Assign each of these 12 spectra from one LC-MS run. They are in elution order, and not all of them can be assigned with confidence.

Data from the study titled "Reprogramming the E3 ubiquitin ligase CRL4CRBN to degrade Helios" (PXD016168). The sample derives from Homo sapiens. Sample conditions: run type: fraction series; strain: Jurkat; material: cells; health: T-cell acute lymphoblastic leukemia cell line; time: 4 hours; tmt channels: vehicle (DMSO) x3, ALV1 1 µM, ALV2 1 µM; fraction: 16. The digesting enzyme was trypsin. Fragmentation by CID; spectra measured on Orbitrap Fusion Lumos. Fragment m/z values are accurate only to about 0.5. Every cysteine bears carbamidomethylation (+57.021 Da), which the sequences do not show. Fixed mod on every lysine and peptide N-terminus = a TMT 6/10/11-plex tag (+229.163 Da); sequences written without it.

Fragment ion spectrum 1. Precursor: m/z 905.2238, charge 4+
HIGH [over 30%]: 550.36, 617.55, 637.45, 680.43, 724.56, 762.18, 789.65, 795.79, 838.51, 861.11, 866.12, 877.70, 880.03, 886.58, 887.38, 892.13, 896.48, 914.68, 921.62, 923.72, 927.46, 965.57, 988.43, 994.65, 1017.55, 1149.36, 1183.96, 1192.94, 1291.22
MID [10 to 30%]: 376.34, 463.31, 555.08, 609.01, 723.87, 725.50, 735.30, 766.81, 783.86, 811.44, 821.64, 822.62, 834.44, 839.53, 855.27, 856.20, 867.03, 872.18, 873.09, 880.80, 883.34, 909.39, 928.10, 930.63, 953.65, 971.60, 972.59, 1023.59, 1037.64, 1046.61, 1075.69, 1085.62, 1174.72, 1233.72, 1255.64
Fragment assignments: {"y1 +K": 376.34, "y2 +S": 463.31, "y3 +S": 550.36, "y4 +S": 637.45, "y5 +S": 724.56, "y6 +N": 838.51, "y7 +A": 909.39, "y8 +Q": 1037.64, "y10 +PV": 1233.72, "y10^2": 617.55, "y15^2": 886.58, "b8": 971.60, "b9^2 +H": 555.08, "b13^2": 762.18, "b14^2 +V": 811.44, "b15^2 +H": 880.03, "b16^2 +S": 923.72, "b20^2": 1149.36, "b20^3": 766.81, "b21^2 +S": 1192.94, "b21^3": 795.79, "b23^3 +PV": 861.11, "b25^3 +QA": 927.46, "b26^3 +N": 965.57, "b28^3 +SS": 1023.59, "b8-18": 953.65, "y5 13C": 725.50, "y6 13C": 839.53}
Candidates:
#1 GGQVSLTVHGTQQVHSPPEQSPVQANSSSSK via the M+1 peak - fair, 75%
#2 other - speculative, 25%

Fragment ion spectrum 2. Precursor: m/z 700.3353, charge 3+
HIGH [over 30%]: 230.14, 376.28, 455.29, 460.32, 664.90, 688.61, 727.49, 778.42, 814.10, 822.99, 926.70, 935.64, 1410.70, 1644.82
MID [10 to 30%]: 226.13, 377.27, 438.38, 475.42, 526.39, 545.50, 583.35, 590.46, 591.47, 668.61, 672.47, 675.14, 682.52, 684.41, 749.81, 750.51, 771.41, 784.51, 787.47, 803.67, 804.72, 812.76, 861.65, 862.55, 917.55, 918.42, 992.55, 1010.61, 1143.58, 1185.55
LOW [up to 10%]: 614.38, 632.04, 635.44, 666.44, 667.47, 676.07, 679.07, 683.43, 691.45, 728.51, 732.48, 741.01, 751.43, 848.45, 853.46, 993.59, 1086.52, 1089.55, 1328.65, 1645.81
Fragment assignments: {"y2 +PN": 230.14, "y4 +PQ": 455.29, "y5 +A": 526.39, "y6 +G": 583.35, "y7 +T": 684.41, "y8 +S": 771.41, "y9 +M[+15.9949]": 918.42, "y11 +GN": 1089.55, "b2 +TE": 460.32, "b4 +PG": 614.38, "b5 +I": 727.49, "b6 +G": 784.51, "b8 +PE": 1010.61, "b11 +GNM[+15.9949]": 1328.65, "b11^2": 664.90, "b14^2 +STG": 787.47, "b15 +A": 1644.82, "b15^2": 822.99, "b17^2 +PQ": 935.64, "y7-18": 666.44, "b8-18": 992.55, "b13-18^2": 749.81, "b14-18^2": 778.42, "b15-18^2": 814.10, "b16-18^2": 862.55, "b17-18^2": 926.70, "b5 13C": 728.51, "b8-18 13C": 993.59, "b15 13C": 1645.81}
Candidates:
#1 TEPGIGPEGNM[+15.9949]STGAPQPN - firm, 99%
Formula: C84[13C]4H140N23[15N]O33S
Theoretical neutral mass: 2097.9840 Da
Taxon: Homo sapiens
Residues whose order the peaks leave open: T1-E2, P3-G4, P7-E8, G9-N10, P16-Q17, P18-N19

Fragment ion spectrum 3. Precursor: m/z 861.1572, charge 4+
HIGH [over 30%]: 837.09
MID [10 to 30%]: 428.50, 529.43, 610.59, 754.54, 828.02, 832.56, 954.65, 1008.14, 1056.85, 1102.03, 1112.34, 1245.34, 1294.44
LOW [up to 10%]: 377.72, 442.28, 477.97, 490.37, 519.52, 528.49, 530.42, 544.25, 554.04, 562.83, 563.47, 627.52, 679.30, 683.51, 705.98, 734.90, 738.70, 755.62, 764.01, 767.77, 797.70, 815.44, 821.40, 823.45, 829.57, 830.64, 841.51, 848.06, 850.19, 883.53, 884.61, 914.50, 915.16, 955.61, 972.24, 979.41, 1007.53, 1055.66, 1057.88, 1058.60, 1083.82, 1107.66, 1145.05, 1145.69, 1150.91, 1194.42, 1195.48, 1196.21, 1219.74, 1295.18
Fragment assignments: {"y2 +NK": 490.37, "y3 +H": 627.52, "y5^2 +PM": 428.50, "y9": 1219.74, "y9^2": 610.59, "y17^2": 1056.85, "y19^2 +ST": 1150.91, "y20^2 +S": 1194.42, "b3 +VAE": 529.43, "b5 +PG": 683.51, "b6 +A": 754.54, "b7 +E": 883.53, "b9 +AT": 1055.66, "b9^2": 528.49, "b15^2": 823.45, "b20^2": 1112.34, "b24^2": 1294.44, "y14-98^2": 850.19, "y6 or b8": 954.65, "precursor-98^4": 837.09, "b3 13C": 530.42, "b6 13C": 755.62, "b7 13C": 884.61}
Candidates:
#1 VAEPGAEATSSTGEES[+79.9663]GSEHPPAVPMHNK - fair, 75%
#2 VAEPGAEATSSTGEESGS[+79.9663]EHPPAVPMHNK - speculative, 20%
Taxon: Homo sapiens

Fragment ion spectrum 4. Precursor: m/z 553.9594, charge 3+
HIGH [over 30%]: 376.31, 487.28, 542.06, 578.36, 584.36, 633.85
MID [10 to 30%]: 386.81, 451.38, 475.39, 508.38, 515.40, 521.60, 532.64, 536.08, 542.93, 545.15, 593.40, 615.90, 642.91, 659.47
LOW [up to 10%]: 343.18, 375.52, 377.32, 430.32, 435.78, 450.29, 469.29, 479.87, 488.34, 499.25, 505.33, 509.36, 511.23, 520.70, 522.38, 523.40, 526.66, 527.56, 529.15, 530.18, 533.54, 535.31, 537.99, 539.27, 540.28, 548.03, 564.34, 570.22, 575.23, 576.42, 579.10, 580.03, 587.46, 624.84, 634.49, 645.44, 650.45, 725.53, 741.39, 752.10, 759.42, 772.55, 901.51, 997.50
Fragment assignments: {"y3 +PAR": 343.18, "y5 +GS": 487.28, "y7 +SA": 645.44, "y9 +GG": 759.42, "y13^2": 578.36, "b3 +AFG": 505.33, "b6 +PGL": 772.55, "b6^2": 386.81, "b7 +Q[+0.9840]": 901.51, "b7^2": 451.38, "b9^2 +GG": 508.38, "b11^2 +SA": 587.46, "b12^2 +G": 615.90, "y5-18": 469.29, "b4-18": 584.36, "b5 or b13^2": 659.47, "precursor-18^3": 548.03, "y5 13C": 488.34}
Candidates:
#1 AFGPGLQ[+0.9840]GGSAGSPAR - firm, 99%
Formula: C69[13C]4H115N20[15N]O23
Theoretical neutral mass: 1658.8579 Da
Taxon: Homo sapiens
Residues whose order the peaks leave open: A1-G3, P4-L6, S10-A11, P14-R16

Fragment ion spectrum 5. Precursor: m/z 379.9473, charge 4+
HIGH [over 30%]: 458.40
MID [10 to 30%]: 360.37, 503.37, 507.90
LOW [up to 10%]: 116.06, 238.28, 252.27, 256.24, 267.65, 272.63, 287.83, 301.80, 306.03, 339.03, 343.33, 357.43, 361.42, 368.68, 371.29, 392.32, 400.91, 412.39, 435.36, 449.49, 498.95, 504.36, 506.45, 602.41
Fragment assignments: {"y6^2": 400.91, "y7^2 +N[+0.9840]": 458.40, "y7^3": 306.03, "y8^2 +V": 507.90, "y8^3": 339.03, "b1 +L": 343.33, "b2 +C": 503.37, "b2^2": 252.27, "b3 +V": 602.41, "b2 13C": 504.36}
Candidates:
#1 LCVN[+0.9840]GHFFHR - speculative, 30%
#2 other - fair, 70%

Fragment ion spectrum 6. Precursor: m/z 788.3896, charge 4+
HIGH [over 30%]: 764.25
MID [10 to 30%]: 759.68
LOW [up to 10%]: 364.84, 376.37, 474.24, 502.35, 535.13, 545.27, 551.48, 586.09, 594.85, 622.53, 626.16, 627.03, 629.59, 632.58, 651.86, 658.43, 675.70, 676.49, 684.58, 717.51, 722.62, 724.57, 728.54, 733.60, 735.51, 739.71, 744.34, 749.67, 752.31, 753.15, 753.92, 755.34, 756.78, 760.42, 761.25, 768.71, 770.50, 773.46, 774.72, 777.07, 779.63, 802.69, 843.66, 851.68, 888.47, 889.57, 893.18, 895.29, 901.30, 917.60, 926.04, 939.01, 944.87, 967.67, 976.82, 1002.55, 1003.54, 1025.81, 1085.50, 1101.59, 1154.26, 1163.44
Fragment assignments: {"y4^2": 364.84, "y11^2": 733.60, "b5": 773.46, "b6 +D": 888.47, "b7 +N": 1002.55, "b8 +V": 1101.59, "y10-98^2": 627.03, "y12-98^2": 753.15, "y17-98^2": 976.82, "precursor-98^4": 764.25, "b6 13C": 889.57, "b7 13C": 1003.54}
Candidates:
#1 EDALDDNVSSSSVHDSPLASS[+79.9663]PVRK - fair, 70%
#2 EDALDDNVSSSSVHDS[+79.9663]PLASSPVRK - speculative, 15%
#3 EDALDDNVSSSSVHDSPLAS[+79.9663]SPVRK - speculative, 10%

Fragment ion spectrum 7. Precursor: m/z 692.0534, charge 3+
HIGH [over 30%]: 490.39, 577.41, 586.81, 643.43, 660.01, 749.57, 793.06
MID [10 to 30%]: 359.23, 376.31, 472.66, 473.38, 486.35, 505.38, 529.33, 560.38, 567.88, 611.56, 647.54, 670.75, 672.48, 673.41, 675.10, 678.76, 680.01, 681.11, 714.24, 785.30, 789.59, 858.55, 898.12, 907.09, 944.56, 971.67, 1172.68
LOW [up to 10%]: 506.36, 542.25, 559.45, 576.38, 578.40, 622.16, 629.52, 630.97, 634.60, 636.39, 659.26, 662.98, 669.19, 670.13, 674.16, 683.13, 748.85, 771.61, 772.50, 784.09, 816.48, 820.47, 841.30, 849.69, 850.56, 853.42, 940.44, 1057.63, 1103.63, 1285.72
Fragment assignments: {"y1 +K": 376.31, "y2 +N": 490.39, "y3 +S": 577.41, "y5 +VI": 789.59, "y14^2": 858.55, "b1 +E": 359.23, "b6": 816.48, "b7 +Q": 944.56, "b7^2": 472.66, "b8 +I": 1057.63, "b8^2": 529.33, "b9 +D": 1172.68, "b9^2": 586.81, "b10 +I": 1285.72, "b10^2": 643.43, "b12^2 +VI": 749.57, "b13^2 +S": 793.06, "y3-18": 559.45, "y3-17": 560.38, "y4-18": 672.48, "y5-18": 771.61, "y14-18^2": 849.69, "b10-18^2": 634.60, "b13-18^2": 784.09, "y3 13C": 578.40}
Candidates:
#1 EPN[+0.9840]SSAQIDIVISNK - good, 85%
#2 other - speculative, 15%
Formula: C84[13C]8H154N20[15N]2O31
Theoretical neutral mass: 2073.1359 Da
Taxon: Homo sapiens
Residues whose order the peaks leave open: P2-A6, V11-I12

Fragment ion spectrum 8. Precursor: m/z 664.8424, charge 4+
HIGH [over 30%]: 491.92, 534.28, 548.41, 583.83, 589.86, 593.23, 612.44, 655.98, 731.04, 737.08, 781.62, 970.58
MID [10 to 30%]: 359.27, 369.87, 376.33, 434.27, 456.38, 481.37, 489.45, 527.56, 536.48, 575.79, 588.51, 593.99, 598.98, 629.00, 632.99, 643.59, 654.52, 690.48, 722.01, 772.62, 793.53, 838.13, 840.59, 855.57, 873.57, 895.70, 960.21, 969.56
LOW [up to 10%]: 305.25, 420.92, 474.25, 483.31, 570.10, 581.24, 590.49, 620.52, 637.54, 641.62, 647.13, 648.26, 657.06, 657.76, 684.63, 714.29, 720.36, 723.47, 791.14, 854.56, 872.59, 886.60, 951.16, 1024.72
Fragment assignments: {"y1 +K": 376.33, "y2 +L": 489.45, "y3 +V": 588.51, "y5 +N[+0.9840]H": 840.59, "y5^2": 420.92, "y6^2 +A": 456.38, "y7^2 +C": 536.48, "y8^2 +L": 593.23, "y10^2 +EF": 731.04, "y11^2 +T": 781.62, "y12^2 +L": 838.13, "y13^2 +D": 895.70, "y14^2 +E": 960.21, "y15^2 +E": 1024.72, "b2 +NH": 481.37, "b3^2 +Q": 305.25, "b4^2 +E": 369.87, "b5^2 +E": 434.27, "b6^2 +D": 491.92, "b7^2 +L": 548.41, "b8^2 +T": 598.98, "b10^2 +EF": 737.08, "b11^2 +L": 793.53, "b12^2 +C": 873.57, "y1-17": 359.27, "y14-18^2": 951.16, "b9-18^2": 654.52, "b4-18 or y16-18^3": 720.36}
Candidates:
#1 NHQEEDLTEFLCAN[+0.9840]HVLK - good, 95%
Formula: C110[13C]8H184N28[15N]2O37S
Theoretical neutral mass: 2655.3368 Da
Taxon: Homo sapiens
Residues whose order the peaks leave open: N1-H2, E9-F10, N14-H15

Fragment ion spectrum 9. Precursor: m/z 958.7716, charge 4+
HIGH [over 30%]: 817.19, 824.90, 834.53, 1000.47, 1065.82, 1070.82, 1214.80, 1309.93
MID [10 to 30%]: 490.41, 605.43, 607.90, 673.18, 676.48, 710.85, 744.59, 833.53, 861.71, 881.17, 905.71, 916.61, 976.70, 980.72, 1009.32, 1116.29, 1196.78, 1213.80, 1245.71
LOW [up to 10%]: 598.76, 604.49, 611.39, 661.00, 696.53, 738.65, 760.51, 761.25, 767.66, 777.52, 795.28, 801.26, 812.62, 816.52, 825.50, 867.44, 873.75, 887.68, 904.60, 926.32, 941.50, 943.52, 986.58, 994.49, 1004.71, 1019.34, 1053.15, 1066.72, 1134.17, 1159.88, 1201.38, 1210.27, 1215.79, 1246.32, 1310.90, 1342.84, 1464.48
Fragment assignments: {"y3 +GGK": 490.41, "y4 +N[+0.9840]": 605.43, "y5 +A": 676.48, "y6 +T": 777.52, "y7 +G": 834.53, "y8 +A": 905.71, "y9 +V": 1004.71, "y11 +PL": 1214.80, "y11^2": 607.90, "y12 +Q": 1342.84, "b11^2": 611.39, "b12^2 +V": 661.00, "b13^2 +A": 696.53, "b15^2 +QI": 817.19, "b16^2 +Q": 881.17, "b17^2 +A": 916.61, "b18^2 +Q": 980.72, "b19^2 +G": 1009.32, "b20^2 +I": 1065.82, "b21^2 +T": 1116.29, "b22^2 +S": 1159.88, "b23^2 +T": 1210.27, "b24^2 +A": 1245.71, "b25^2 +Q": 1309.93, "b28^2 +PLV": 1464.48, "y7-18": 816.52, "y9-18": 986.58, "y11-18": 1196.78, "b23-18^2": 1201.38, "y6-17 or b14^2": 760.51, "y11 13C": 1215.79}
Candidates:
#1 APPSSSVTGAHVAQIQAQGITSTAQPLVAGTAN[+0.9840]GGK - good, 95%
Formula: C159[13C]8H277N45[15N]2O55
Theoretical neutral mass: 3831.0532 Da
Taxon: Homo sapiens
Residues whose order the peaks leave open: A1-H11, Q14-I15, P26-L27, G34-K36

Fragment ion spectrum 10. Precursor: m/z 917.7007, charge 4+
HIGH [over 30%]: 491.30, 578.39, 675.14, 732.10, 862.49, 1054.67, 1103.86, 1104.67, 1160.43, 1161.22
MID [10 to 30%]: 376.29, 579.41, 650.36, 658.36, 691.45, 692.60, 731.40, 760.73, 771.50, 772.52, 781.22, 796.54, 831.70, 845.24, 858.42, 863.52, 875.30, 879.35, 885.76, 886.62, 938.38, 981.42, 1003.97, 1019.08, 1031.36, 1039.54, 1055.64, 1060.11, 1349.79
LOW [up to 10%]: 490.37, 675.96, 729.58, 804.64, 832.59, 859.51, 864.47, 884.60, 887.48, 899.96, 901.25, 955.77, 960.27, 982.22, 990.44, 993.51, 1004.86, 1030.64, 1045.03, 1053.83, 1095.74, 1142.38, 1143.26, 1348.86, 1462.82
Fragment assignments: {"y1 +K": 376.29, "y2 +D": 491.30, "y3 +S": 578.39, "y4 +L": 691.45, "y5 +L": 804.64, "y11": 1348.86, "y11^2": 675.14, "y12^2 +L": 731.40, "y15^2 +GAV": 845.24, "y17^2 +TE": 960.27, "y19^2 +AS": 1039.54, "b6": 862.49, "b18^2": 1019.08, "b19^2 +A": 1054.67, "b20^2 +V": 1103.86, "b21^2 +L": 1160.43, "b17-18^2": 981.42, "b17^2 or y7": 990.44, "y3 13C": 579.41, "b6 13C": 863.52}
Candidates:
#1 ALGCCAPSCQ[+0.9840]QGAASTEGAVLPSSSDALLSDK - speculative, 35%
#2 ALGCCAPSCQQ[+0.9840]GAASTEGAVLPSSSDALLSDK - speculative, 35%
#3 ALGCCAPSCQQGAASTEGAVLPSSSDALLSDK via the M+1 peak - speculative, 20%
#4 other - speculative, 10%
Taxon: Homo sapiens

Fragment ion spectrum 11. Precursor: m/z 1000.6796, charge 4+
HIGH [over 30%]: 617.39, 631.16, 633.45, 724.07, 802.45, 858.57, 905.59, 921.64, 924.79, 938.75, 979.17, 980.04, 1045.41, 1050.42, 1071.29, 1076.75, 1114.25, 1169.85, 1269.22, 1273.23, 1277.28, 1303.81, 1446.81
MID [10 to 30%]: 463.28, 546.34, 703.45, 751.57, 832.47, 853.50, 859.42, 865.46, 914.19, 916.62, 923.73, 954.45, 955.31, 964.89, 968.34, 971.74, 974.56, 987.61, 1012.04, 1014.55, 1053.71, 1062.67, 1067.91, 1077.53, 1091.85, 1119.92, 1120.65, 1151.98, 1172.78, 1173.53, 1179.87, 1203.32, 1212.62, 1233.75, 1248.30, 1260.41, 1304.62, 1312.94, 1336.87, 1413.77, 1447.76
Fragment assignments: {"y4": 546.34, "y5 +A": 617.39, "y7 +SQ": 832.47, "y16^2": 938.75, "y17^2 +F": 1012.04, "y18^2 +E": 1076.75, "y19^2 +W": 1169.85, "y20^2 +Q": 1233.75, "y21^2 +S": 1277.28, "y24^2 +SGE": 1413.77, "b3 +YFY": 703.45, "b4 +V": 802.45, "b5 +N": 916.62, "b6 +E": 1045.41, "b7 +Q": 1173.53, "b10 +SGE": 1446.81, "b15^2": 1062.67, "b15-18^2": 1053.71, "b10 13C": 1447.76}
Candidates:
#1 YFYVNEQSGESQWEFPDGEEEEEESQAQENR via the M+1 peak - good, 95%
Formula: C169[13C]4H241N42[15N]O67
Theoretical neutral mass: 3997.6877 Da
Taxon: Homo sapiens
Residues whose order the peaks leave open: Y1-Y3, S8-E10, P16-E24, S25-Q26, Q28-R31

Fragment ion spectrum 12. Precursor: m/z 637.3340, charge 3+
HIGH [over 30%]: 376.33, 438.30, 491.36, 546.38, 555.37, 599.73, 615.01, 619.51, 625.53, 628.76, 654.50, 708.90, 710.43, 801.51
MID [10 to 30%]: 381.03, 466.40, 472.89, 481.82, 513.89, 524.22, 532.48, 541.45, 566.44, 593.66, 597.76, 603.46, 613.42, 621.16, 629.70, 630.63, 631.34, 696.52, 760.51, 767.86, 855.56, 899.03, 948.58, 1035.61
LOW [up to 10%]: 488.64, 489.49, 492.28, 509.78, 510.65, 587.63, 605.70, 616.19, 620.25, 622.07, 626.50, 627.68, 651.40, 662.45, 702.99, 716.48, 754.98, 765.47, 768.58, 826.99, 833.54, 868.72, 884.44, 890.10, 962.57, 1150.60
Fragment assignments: {"y1 +K": 376.33, "y2 +D": 491.36, "y3 +Y": 654.50, "y4 +F": 801.51, "y5 +F": 948.58, "y6 +S": 1035.61, "y7 +N[+0.9840]": 1150.60, "b2 +VH": 466.40, "b3 +F": 613.42, "b4 +F": 760.51, "b4^2": 381.03, "b6 +N[+0.9840]S": 962.57, "b6^2": 481.82, "b7^2 +F": 555.37, "b8^2 +F": 628.76, "b9^2 +Y": 710.43, "b10^2 +D": 767.86, "b6-18^2": 472.89, "b7-18^2": 546.38, "b5^2 or a2": 438.30, "y2 13C": 492.28}
Candidates:
#1 VHFFN[+0.9840]SFFYDK - firm, 99%
Formula: C89[13C]8H130N16[15N]2O22
Theoretical neutral mass: 1908.9816 Da
Taxon: Homo sapiens
Residues whose order the peaks leave open: V1-H2